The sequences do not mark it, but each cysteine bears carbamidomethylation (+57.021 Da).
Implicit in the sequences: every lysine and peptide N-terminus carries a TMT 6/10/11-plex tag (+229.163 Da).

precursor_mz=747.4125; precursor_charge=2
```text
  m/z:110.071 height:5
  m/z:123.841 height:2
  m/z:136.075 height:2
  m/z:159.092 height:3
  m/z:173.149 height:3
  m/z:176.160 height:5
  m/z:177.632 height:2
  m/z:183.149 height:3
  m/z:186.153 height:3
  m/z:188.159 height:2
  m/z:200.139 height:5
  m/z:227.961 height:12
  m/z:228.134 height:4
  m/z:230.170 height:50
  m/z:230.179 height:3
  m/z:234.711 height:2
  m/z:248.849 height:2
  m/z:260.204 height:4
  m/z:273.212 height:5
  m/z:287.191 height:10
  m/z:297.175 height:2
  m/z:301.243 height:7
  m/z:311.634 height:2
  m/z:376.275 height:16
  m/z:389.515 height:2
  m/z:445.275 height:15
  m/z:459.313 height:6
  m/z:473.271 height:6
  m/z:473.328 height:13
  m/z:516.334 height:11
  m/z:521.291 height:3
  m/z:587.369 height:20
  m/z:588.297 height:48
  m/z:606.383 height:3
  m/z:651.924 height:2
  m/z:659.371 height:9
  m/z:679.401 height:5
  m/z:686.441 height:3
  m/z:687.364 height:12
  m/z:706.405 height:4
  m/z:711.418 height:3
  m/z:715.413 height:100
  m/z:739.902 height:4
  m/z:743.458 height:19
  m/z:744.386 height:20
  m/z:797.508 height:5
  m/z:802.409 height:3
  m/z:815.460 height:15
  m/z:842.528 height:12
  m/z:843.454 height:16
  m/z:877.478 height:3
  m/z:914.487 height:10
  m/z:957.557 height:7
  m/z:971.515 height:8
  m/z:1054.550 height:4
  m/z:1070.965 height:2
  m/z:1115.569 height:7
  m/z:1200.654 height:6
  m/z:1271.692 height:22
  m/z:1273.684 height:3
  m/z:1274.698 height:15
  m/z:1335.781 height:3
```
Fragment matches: 715.413: prec-CH4SO++; 230.170: cleaved tag; 588.297: b3+; 587.369: y4-CH4SO+; 744.386: b5+; 743.458: y6-CH4SO+; 843.454: b6+; 376.275: y1+; 445.275: a2+; 815.460: a6+; 687.364: b4+; 842.528: y7-CH4SO+; 516.334: y3-CH4SO+; 287.191: b1+; 914.487: b7+; 659.371: a4+; 971.515: b8+; 957.557: y8-CH4SO+; 459.313: y2-CH4SO+; 473.271: b2+; 1054.550: b9-CH4SO+; 228.134: int GVA; 686.441: y5-CH4SO+; 159.092: W immonium
Interpretation: GWDVGVAGM[+15.9949]K
Estimated confidence: 99%
Molecular formula: C61[13C]8H110N14[15N]2O18S | Share of listed intensity explained: 70% | Bond coverage: 9 of 9 | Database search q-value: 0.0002 | Organism: Drosophila melanogaster | Precursor neutral mass: 1492.810 Da | Order not shown by the fragments: none

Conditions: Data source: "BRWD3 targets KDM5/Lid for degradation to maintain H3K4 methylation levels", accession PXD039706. Organism of origin: Drosophila melanogaster. The sample: material: embryos; time: 18-24 h after egg laying; extract: anti-HA immunoprecipitation; mixed conditions: BRWD3-HA IP and Oregon-R control IP, 3 replicates each. The protease used was trypsin. The instrument in this experiment was Orbitrap Fusion; ions were fragmented by HCD.